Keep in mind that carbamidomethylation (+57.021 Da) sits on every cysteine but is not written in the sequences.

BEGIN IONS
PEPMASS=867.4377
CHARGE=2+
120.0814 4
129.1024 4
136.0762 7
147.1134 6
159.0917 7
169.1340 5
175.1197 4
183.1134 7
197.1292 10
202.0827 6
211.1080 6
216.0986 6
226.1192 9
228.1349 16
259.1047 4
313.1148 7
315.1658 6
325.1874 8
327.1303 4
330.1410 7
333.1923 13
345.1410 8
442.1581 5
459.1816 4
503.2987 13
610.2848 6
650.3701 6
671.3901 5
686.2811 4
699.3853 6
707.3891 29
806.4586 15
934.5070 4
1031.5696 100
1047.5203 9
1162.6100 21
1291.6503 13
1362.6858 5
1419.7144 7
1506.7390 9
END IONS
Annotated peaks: 1031.5696 is y9, 707.3891 is y6, 1162.6100 is y10, 228.1349 is b2, 806.4586 is y7, 1291.6503 is y11, 333.1923 is y2, 503.2987 is y4, 226.1192 is internal PQ, 1506.7390 is y14, 345.1410 is internal SGAE, 325.1874 is internal PQV, 330.1410 is internal NSGA, 159.0917 is immonium W, 1419.7144 is y13, 216.0986 is internal SGA, 315.1658 is b3, 211.1080 is b2-NH3, 202.0827 is internal NS, 650.3701 is y5, 147.1134 is y1, 1362.6858 is y12, 259.1047 is internal NSG, 120.0814 is immonium F, 686.2811 is b7-NH3, 129.1024 is y1-H2O, 934.5070 is y8
Interpretation: LNSGAEMPQVGFGLWK
ID confidence: firm, 99%
Precursor error: +0.1 ppm; Explained intensity: 81%; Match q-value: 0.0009; From protein: NADP-dependent oxidoreductase domain-containing protein (SMACR_04649, A0A8S8ZGR5); Location: 118-133; Species: Sordaria macrospora; Observed mass: 1732.861 Da

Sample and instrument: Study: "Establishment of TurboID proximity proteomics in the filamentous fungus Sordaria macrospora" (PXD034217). Biological source: Sordaria macrospora. Conditions of this sample: material: mycelium; medium: Sordaria Westergaard's medium with 50 nM biotin and 40 mg/L arginine; time: 4 days growth; treatment: biotin boost 10 µM, 30 min; extract: biotin affinity purification (Strep-Tactin). Protease for the digest: trypsin. What were the spectra measured on? Q Exactive HF. The peak lists were processed by MaxQuant, which moves fragments of known charge to their 1+ m/z.